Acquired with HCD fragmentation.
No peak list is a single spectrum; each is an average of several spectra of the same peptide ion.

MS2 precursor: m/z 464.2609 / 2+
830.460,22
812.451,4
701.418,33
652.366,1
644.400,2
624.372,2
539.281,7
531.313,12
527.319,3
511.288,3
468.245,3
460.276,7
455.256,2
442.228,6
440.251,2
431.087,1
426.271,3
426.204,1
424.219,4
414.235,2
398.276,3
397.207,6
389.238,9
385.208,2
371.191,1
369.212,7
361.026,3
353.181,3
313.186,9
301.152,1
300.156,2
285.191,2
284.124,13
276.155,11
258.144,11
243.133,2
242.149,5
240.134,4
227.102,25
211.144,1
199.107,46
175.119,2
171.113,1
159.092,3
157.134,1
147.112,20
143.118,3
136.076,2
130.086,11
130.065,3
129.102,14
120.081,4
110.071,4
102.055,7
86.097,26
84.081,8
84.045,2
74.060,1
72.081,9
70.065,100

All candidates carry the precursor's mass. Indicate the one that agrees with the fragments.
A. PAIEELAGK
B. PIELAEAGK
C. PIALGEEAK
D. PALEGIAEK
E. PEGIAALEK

E = PEGIAALEK.

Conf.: 0.99
Peak identities:
* 70.065 = imm. P
* 84.045 = imm. E-H2O
* 84.081 = imm. K-NH3
* 86.097 = imm. L/I
* 102.055 = imm. E
* 129.102 = y1-H2O
* 130.086 = y1-NH3
* 143.118 = GI-CO internal
* 147.112 = y1
* 171.113 = GI internal
* 199.107 = a2
* 227.102 = b2
* 242.149 = GIA internal
* 243.133 = LE internal
* 258.144 = y2-H2O
* 276.155 = y2
* 284.124 = b3
* 300.156 = EGI internal
* 313.186 = GIAA internal
* 369.212 = a4
* 371.191 = EGIA internal
* 385.208 = AALE internal
* 389.238 = y3
* 397.207 = b4
* 440.251 = a5
* 455.256 = p-H2O(2+)
* 460.276 = y4
* 468.245 = b5
* 511.288 = a6
* 531.313 = y5
* 539.281 = b6
* 624.372 = a7
* 644.400 = y6
* 652.366 = b7
* 701.418 = y7
* 812.451 = y8-H2O
* 830.460 = y8